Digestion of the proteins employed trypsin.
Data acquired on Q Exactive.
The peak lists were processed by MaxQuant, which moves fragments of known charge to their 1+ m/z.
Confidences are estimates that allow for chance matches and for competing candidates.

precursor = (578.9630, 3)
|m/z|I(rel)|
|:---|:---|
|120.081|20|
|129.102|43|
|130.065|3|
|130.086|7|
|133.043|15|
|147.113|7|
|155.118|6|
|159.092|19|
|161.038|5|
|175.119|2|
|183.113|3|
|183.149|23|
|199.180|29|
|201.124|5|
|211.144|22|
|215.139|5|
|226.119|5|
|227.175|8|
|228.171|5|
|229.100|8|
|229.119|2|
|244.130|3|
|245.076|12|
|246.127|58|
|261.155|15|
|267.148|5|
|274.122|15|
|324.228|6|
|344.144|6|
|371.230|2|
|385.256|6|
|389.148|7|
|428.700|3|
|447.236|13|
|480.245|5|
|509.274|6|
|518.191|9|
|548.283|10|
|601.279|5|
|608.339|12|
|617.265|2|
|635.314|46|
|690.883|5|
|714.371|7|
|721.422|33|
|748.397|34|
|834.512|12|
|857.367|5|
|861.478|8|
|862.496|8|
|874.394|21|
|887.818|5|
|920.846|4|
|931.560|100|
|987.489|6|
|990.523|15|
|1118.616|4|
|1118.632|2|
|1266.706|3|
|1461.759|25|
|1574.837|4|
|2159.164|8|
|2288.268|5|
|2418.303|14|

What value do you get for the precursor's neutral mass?
Computed: 1733.867 Da. Method: (m/z − 1.00728) × 3.

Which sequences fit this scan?
C(+57.02)LDEVKEIISTWNK [almost certain]

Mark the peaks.
- y1, 147.113
- y2, 261.155
- y3, 447.236
- y4, 548.283
- y5, 635.314
- y6, 748.397
- y7, 861.478
- y8, 990.523
- y9, 1118.616
- y12, 1461.759
- y13, 1574.837
- b2, 274.122
- b3, 389.148
- b4, 518.191
- b5, 617.265
- b7, 874.394
- b8, 987.489
- y1-H2O, 129.102
- y1-NH3, 130.086
- y2-NH3, 244.130
- b7-NH3, 857.367
- b7-H2O^2, 428.700
- a1, 133.043
- a2, 246.127
- internal IS-H2O, 183.113
- internal II-CO, 199.180
- internal IS, 201.124
- internal II, 227.175
- internal VK, 228.171
- internal LD, 229.119
- internal DE, 245.076
- internal DEV, 344.144
- internal KEI, 371.230
- imm(W), 159.092

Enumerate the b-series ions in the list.
b2, b3, b4, b5, b7 and b8.

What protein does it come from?
(S)-3-amino-2-methylpropionate transaminase (NEMVEDRAFT_v1g227385, A7SPT6), residues 224 to 237.

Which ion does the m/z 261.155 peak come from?
The ion y2 accounts for m/z 261.155: the last 2 residues (NK), charge 1+.